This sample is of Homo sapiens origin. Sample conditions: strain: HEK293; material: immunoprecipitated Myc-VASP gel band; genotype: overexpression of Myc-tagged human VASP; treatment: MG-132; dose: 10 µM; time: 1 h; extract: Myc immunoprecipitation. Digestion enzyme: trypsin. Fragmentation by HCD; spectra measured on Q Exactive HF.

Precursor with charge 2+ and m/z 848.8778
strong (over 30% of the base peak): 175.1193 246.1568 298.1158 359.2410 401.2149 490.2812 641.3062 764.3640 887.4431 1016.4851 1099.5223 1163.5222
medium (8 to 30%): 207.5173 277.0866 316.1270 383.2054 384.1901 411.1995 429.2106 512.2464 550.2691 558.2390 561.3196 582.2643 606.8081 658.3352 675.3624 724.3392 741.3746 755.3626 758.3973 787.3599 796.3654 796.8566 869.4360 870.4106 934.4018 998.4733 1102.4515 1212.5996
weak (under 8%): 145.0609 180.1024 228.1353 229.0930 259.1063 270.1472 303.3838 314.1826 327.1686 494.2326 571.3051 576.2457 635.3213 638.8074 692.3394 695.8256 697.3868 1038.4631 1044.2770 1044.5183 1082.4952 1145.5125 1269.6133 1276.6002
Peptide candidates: unidentified
Precursor neutral mass: 1695.741 Da